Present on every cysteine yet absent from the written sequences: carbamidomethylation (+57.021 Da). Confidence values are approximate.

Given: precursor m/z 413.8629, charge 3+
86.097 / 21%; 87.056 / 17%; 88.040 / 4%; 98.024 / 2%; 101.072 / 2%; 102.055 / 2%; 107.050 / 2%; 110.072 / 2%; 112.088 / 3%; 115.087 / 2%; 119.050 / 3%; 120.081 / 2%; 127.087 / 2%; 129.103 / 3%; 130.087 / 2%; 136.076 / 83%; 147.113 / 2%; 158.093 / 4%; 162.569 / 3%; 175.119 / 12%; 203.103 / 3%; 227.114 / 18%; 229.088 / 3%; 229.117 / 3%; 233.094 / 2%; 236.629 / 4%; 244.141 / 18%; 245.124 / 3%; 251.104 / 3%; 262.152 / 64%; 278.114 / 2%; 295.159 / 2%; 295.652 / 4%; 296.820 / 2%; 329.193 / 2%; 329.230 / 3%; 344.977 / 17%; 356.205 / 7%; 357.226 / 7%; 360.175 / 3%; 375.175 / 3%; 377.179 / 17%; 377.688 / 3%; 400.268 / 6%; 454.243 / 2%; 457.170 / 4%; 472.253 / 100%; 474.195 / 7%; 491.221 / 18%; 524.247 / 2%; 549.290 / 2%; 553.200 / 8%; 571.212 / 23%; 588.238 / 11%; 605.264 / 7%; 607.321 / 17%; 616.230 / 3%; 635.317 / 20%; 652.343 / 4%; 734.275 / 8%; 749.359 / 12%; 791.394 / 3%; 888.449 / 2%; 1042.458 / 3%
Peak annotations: 86.097 = imm(L/I), 87.056 = imm(N), 88.040 = imm(D), 112.088 = imm(R-NH3), 136.076 = imm(Y), 158.093 = y1-NH3, 175.119 = y1, 227.114 = b2-NH3, 229.117 = int LD, 236.629 = b4^2, 244.141 = b2, 245.124 = y2-NH3, 262.152 = y2, 278.114 = int YN, 329.230 = a3, 357.226 = b3, 377.179 = y3, 454.243 = b4-H2O, 472.253 = b4, 474.195 = y4-NH3, 491.221 = y4, 588.238 = y5-NH3, 605.264 = y5, 607.321 = a5, 635.317 = b5, 749.359 = b6
Peptide matches:
1. SRLDYNNDSR - firm
Modifications: none | Explained intensity: 76% | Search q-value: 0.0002 | Measured neutral mass: 1238.567 Da | Stretches of unproven order: S1-R2

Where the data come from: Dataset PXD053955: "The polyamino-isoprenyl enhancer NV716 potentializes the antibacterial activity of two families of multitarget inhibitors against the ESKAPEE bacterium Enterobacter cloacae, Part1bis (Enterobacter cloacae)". Organism of origin: Enterobacter cloacae. The study tests whether the membrane-permeabilizing enhancer NV716 lets oxadiazolone (OX) and cyclipostin/cyclophostin (CyC) inhibitors act on Enterobacter cloacae. It identifies their protein targets by click-chemistry activity-based protein profiling. Cultures were treated with alkyne probes iBPyneOX or CyC32yne plus NV716, or DMSO plus NV716 as the control. Biotin-clicked proteins were enriched on streptavidin and compared by label-free quantification. The sample: strain: ATCC 23355; material: cell lysate; extract: streptavidin enrichment of click-labelled proteins. Digestion enzyme: trypsin. The spectra were recorded on Q Exactive Plus. These are deconvoluted peaks, so an ion of higher charge, the precursor included, can appear at its 1+ m/z.